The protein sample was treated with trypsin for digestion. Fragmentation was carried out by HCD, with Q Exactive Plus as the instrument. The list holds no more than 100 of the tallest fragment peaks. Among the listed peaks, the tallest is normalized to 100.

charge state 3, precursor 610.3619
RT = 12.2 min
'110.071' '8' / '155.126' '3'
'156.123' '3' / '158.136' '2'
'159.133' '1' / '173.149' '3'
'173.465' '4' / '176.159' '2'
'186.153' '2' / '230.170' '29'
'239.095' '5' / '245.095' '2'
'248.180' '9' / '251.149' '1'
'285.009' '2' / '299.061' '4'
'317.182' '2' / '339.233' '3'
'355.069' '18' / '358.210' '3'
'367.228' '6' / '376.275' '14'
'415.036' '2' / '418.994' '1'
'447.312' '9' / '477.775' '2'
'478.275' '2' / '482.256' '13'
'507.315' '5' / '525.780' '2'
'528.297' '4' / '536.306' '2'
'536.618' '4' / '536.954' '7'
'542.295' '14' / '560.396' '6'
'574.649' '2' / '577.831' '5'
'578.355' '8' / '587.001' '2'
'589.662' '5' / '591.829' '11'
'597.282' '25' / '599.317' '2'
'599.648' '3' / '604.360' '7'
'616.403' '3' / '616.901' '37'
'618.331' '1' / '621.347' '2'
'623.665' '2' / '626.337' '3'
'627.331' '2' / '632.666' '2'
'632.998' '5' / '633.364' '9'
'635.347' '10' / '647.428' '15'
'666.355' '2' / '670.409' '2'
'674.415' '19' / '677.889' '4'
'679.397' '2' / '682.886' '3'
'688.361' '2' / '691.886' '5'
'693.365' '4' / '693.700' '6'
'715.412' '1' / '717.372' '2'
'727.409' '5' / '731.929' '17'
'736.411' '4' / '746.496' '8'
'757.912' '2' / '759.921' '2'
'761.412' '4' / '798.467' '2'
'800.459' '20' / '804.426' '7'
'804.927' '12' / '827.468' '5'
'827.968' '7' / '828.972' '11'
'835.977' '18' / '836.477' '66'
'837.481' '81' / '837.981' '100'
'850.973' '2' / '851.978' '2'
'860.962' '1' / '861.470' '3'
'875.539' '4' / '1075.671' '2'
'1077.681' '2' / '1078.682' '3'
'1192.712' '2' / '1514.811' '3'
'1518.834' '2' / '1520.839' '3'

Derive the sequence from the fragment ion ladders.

Precursor (3+) at m/z 610.3619: neutral mass 1828.064 Da.

y ladder (C-terminus first), start = water + proton (19.018):
y1 376.275: +357.257 = K(+229.16)
y2 447.312: +71.037 = A
y3 560.396: +113.084 = L/I
y4 647.428: +87.032 = S
y5 746.496: +99.068 = V
y6 875.539: +129.043 = E
Spacing between the final y ion and MH+: 953.53 = an unread stretch

b ladder (N-terminus first), start = proton (1.007):
b1 367.228: +366.221 = H with the terminal +229.16
b2 482.256: +115.028 = D
b3 597.282: +115.026 = D

Between the cleavages of b 597.282 and y 875.539, by the precursor mass: 357.26 = K(+229.16)

Assigned peptide (+229.16)-HDDK(+229.16)EVSLAK(+229.16), theoretical mass 1828.066 Da. Caveat: nothing in these steps tells L from I.

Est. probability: 0.99
Ion assignments:
| m/z | ion |
|---|---|
| 616.901 | y7^2+ |
| 230.170 | tag ion |
| 597.282 | b3 |
| 674.415 | y8^2+ |
| 731.929 | y9^2+ |
| 647.428 | y4 |
| 542.295 | b5^2+ |
| 376.275 | y1 |
| 482.256 | b2 |
| 591.829 | b6^2+ |
| 635.347 | b7^2+ |
| 447.312 | y2 |
| 110.071 | immonium H |
| 746.496 | y5 |
| 604.360 | prec-H2O^3+ |
| 367.228 | b1 |
| 560.396 | y3 |
| 691.886 | b8^2+ |
| 727.409 | b9^2+ |
| 875.539 | y6 |
| 626.337 | b7-H2O^2+ |
| 339.233 | a1 |
| 682.886 | b8-H2O^2+ |
| 478.275 | b4^2+ M+1 |
| 477.775 | b4^2+ |